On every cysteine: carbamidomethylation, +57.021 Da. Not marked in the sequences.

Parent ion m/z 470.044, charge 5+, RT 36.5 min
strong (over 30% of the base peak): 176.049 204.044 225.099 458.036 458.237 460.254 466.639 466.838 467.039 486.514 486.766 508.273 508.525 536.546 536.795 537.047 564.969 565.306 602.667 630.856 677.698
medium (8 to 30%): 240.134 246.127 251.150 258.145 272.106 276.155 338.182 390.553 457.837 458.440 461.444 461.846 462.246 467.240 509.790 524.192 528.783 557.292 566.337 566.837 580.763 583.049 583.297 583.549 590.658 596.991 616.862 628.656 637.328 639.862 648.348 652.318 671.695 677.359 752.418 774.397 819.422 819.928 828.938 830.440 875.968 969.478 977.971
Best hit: [Carbamyl]-CISHLHRTELHGRMISVEK
Confidence in the match: almost certain
Modifications: carbamylation on the N-terminus | Intensity explained: 36% | Bonds covered: 9 of 18 | From protein: Scaffold attachment factor B2 (SAFB2, Q14151) | Location: 464-482 | Protein's organism: Homo sapiens | Neutral mass: 2345.184 Da
Ion assignments: 176.049 (a_1); 204.044 (b_1); 258.145 (y_2-H2O); 276.155 (y_2); 338.182 (internal ISH); 390.553 (y_10³⁺); 460.254 (y_8²⁺); 466.639 (precursor-NH3⁵⁺); 466.838 (precursor-NH3⁵⁺+i); 467.039 (precursor-NH3⁵⁺+2i); 467.240 (precursor-NH3⁵⁺+3i); 528.783 (y_9²⁺); 564.969 (y_14³⁺); 565.306 (y_14³⁺+i); 580.763 (b_9-NH3²⁺); 602.667 (y_15³⁺); 648.348 (y_16³⁺); 677.359 (y_17³⁺); 677.698 (y_17³⁺+i); 977.971 (b_16-NH3²⁺)

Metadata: Biological source: Homo sapiens. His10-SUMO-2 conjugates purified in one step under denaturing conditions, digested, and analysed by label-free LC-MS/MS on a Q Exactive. Recorded for this sample: strain: U2OS; treatment: hydroxyurea; time: 24 h; extract: His10-SUMO-2 conjugate purification (denaturing). The protein sample was treated with trypsin for digestion. Peptide fragmentation: HCD.